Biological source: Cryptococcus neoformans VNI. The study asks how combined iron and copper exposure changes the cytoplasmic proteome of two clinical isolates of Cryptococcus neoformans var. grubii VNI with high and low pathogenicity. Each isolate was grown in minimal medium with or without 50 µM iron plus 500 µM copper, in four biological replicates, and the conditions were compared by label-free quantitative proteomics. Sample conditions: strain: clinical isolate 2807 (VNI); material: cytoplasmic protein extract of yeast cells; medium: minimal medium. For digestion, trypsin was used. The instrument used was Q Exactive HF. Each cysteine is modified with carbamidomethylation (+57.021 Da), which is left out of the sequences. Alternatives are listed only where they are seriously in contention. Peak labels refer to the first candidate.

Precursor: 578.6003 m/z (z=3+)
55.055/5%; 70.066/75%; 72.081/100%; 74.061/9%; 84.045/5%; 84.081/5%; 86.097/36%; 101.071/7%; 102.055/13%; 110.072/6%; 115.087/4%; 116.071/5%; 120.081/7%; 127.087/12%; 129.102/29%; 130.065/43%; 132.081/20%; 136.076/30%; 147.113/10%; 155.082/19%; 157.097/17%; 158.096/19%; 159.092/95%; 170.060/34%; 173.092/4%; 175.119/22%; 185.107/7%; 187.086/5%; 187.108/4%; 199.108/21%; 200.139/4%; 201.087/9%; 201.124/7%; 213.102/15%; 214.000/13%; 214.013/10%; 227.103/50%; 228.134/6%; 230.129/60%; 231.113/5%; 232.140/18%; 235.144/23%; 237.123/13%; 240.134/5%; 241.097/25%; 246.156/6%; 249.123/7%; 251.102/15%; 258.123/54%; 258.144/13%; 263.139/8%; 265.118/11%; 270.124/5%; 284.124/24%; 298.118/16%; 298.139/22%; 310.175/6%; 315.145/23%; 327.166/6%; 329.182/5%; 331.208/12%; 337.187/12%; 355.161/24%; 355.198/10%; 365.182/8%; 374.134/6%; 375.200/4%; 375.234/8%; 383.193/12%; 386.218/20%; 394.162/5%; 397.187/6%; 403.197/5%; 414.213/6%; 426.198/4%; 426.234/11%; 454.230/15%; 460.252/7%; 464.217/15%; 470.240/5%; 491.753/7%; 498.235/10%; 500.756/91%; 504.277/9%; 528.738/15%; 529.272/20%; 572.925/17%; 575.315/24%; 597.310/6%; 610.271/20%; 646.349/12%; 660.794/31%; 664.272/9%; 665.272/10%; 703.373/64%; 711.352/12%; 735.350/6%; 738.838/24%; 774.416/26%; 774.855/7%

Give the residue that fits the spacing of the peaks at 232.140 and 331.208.
The observed gap, 99.068, agrees with the residue mass of valine (V), 99.068.

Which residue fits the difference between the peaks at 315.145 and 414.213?
Observed difference: 99.068. Matching residue: valine (V). Residue mass: 99.068.

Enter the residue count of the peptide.
Its length is 16 residues.

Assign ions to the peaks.
imm(V) at 72.081, imm(T) at 74.061, imm(E-H2O) at 84.045, imm(E) at 102.055, imm(H) at 110.072, imm(Y) at 136.076, imm(W) at 159.092, y1 at 175.119, internal-AGV at 228.134, a2 at 230.129, y2 at 232.140, internal-GVT-H2O at 240.134, b2 at 258.123, internal-GVT at 258.144, b3 at 315.145, internal-AGVT at 329.182, y3 at 331.208, a4 at 386.218, internal-TYE at 394.162, b4 at 414.213, y4 at 460.252, y9²⁺ at 464.217, y10²⁺ at 528.738, parent-NH3³⁺ at 572.925, y5 at 597.310, y11²⁺ at 610.271, y12²⁺ at 660.794, y7 at 711.352, y14²⁺ at 738.838

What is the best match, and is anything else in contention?
1. WAGVTYESEGGHEVGR, 0.99

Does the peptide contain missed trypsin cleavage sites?
Zero missed sites.

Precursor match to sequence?
That is an error of -0.8 ppm, since the calculated m/z is 578.6008.